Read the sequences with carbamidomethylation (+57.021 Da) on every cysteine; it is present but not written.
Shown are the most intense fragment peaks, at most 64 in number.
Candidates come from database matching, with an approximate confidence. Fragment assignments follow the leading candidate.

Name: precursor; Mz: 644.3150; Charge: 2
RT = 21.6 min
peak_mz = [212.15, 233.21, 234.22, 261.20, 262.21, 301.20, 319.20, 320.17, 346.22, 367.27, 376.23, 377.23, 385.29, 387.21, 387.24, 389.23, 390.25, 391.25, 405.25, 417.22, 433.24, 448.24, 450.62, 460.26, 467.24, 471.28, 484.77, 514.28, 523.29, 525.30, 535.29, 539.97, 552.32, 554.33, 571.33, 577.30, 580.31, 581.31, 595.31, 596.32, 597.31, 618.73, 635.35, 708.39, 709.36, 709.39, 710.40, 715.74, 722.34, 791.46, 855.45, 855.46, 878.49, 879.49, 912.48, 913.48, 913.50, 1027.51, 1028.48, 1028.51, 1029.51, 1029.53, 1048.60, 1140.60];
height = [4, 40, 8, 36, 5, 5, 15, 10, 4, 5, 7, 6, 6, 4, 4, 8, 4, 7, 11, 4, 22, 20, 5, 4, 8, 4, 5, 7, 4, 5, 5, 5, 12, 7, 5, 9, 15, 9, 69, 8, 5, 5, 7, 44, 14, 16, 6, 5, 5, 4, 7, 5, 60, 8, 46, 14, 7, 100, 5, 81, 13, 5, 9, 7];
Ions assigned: y2 (262.21); y3 (319.20); y4 (448.24); y5 (595.31); y6 (708.39); y7 (855.45); y8 (912.48); y9 (1027.51); y9++ (514.28); y10 (1140.60); b2 (261.20); b3 (376.23); b4 (433.24); b5 (580.31); y3-H2O (301.20); y5-H2O (577.30); a2 (233.21); a4 (405.25); a5 (552.32); precursor-H2O++ (635.35); y5 13C (596.32); y6 13C (709.36); y8 13C (913.48); y9 13C (1028.48)
Match: FIN(deam)GFIFEGDK (confidence 0.99)
Modifications: deamidation on N3; Monoisotopic mass: 1286.6183 Da; Precursor error: -2.2 ppm; Matched intensity: 58%; Protein's organism: Saccharomyces cerevisiae; Measured neutral mass: 1286.615 Da

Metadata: Taxon: Saccharomyces cerevisiae. Conditions of this sample: strain: BY4741; material: isolated vacuoles; genotype: vps35 deletion; time: stationary phase. Enzyme: trypsin. Fragment tolerance: 0.5 m/z.